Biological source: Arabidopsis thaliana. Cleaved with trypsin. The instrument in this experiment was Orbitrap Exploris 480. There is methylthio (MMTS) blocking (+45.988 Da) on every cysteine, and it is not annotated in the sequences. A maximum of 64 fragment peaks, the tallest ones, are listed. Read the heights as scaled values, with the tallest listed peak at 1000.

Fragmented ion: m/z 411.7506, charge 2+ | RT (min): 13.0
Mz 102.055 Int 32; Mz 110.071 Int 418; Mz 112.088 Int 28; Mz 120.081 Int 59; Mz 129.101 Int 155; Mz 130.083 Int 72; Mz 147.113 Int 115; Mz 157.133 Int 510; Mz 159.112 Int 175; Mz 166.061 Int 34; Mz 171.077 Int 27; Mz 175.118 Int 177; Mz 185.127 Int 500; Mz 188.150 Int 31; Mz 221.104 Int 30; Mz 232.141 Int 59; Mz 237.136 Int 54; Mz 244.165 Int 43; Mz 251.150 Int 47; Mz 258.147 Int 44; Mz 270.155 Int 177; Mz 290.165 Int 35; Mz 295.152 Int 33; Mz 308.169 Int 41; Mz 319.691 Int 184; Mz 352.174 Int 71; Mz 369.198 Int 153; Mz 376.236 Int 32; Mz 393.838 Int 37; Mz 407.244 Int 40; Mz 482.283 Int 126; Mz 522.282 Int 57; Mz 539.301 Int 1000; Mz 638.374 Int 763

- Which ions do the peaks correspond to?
  175.118 y1 | 232.141 y2 | 369.198 y3 | 482.283 y4 | 539.301 y5 | 270.155 y5^2 | 638.374 y6 | 319.691 y6^2 | 376.236 y7^2 | 185.127 b2 | 352.174 y3-NH3 | 522.282 y5-NH3 | 157.133 a2 | 251.150 int LH | 308.169 int GLH | 110.071 immonium H | 112.088 immonium R-NH3

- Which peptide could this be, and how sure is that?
  ALVGLHGR (confidence 99%)

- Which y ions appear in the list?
  y1, y2, y3, y4, y5, y6 and y7.

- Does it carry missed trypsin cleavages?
  Count: 0.